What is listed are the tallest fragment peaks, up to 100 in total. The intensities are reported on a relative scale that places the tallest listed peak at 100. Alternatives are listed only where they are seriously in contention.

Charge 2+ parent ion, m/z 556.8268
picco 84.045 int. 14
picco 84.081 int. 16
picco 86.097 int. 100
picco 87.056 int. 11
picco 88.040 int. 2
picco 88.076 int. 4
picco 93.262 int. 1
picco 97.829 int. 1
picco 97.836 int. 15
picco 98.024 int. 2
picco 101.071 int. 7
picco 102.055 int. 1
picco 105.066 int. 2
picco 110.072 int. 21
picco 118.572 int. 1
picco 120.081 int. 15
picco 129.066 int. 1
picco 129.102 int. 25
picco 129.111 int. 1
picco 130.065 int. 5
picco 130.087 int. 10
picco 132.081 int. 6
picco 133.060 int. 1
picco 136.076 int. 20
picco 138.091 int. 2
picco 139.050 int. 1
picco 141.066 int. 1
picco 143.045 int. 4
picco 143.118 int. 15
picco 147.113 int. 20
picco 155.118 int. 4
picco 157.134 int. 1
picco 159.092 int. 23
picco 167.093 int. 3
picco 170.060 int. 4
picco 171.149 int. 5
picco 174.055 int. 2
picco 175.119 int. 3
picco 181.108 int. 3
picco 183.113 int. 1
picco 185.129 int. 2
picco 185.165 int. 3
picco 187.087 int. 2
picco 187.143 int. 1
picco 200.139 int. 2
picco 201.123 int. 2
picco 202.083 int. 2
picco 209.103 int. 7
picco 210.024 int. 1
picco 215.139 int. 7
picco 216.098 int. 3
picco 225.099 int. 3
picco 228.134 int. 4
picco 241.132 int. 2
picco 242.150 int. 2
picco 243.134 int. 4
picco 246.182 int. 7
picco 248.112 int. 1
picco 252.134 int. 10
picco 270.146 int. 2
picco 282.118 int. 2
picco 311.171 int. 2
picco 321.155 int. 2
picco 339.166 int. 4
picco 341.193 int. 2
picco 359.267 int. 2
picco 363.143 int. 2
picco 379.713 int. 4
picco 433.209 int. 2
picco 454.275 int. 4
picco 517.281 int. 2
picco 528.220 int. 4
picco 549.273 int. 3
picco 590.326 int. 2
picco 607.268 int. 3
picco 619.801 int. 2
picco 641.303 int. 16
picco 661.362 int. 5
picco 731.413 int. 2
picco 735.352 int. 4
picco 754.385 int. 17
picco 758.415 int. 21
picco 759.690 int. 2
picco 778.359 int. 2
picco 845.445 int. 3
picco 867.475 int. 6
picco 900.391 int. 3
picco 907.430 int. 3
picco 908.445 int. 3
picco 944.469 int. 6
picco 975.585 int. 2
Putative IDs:
  HAD[Carbamidomethyl]FLILVK (medium, 75%)
Neutral mass: 1111.639 Da
Labelled peaks: 84.081 = imm K-NH3, 86.097 = imm L/I, 110.072 = imm H, 120.081 = imm F, 129.102 = y1-H2O, 130.087 = y1-NH3, 147.113 = y1, 181.108 = a2, 209.103 = b2, 246.182 = y2, 321.155 = b5++, 359.267 = y3, 363.143 = b3-H2O, 433.209 = int D[Carbamidomethyl]FL, 528.220 = b4, 641.303 = b5, 754.385 = b6, 867.475 = b7, 975.585 = y8

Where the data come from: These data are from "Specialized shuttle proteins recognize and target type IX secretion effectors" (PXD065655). Species of origin: Flavobacterium johnsoniae. The sample: strain: CJ1827 (streptomycin-resistant derivative of ATCC 17061); material: cell lysate; medium: Casitone Yeast Extract (CYE); extract: anti-GFP co-immunoprecipitation after DSSO cross-linking. The digestion used trypsin. Which instrument? Q Exactive Plus. Fragments with a clear isotope pattern were recalculated as singly charged ions.